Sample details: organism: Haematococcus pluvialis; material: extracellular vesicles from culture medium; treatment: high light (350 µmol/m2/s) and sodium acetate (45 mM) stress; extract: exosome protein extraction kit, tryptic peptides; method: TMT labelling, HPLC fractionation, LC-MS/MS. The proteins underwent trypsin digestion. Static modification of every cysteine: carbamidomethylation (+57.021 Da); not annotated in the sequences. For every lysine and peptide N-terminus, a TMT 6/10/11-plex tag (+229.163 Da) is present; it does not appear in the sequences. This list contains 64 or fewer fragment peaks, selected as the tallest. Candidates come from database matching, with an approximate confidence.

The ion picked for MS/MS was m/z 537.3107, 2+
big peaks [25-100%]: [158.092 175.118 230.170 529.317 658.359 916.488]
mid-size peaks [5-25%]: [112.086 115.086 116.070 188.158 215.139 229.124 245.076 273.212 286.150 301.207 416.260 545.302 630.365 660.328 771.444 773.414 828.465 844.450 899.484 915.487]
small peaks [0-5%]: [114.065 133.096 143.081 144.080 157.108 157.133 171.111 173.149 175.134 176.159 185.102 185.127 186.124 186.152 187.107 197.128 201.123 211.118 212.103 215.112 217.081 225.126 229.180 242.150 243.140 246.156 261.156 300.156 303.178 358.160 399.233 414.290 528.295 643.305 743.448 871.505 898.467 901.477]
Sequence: ALDEIGAR (0.99)
PTMs: only the fixed ones
Chemical formula: C43[13C]4H81N12[15N]O15
Theoretical neutral mass: 1072.6080 Da
Share of listed intensity explained: 68%
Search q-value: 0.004
From protein: Syntaxin 6 (HaLaN_29681, A0A6A0AEM2)
Measured neutral mass: 1072.607 Da
Residues whose order the peaks leave open: none
Peaks accounted for: 175.118 -> y1; 230.170 -> tag ion; 158.092 -> y1-NH3; 658.359 -> b4; 529.317 -> b3; 545.302 -> y5; 828.465 -> b6; 286.150 -> y3-NH3; 273.212 -> a1; 416.260 -> y4; 771.444 -> b5; 773.414 -> y7; 301.207 -> b1; 245.076 -> int(DE); 630.365 -> a4; 660.328 -> y6; 112.086 -> immonium R-NH3; 246.156 -> y2; 303.178 -> y3; 171.111 -> int(IG); 743.448 -> a5; 414.290 -> b2; 217.081 -> int(DE-CO); 157.108 -> y1-H2O; 300.156 -> int(EIG); 358.160 -> int(LDE); 242.150 -> int(IGA); 399.233 -> y4-NH3; 643.305 -> y6-NH3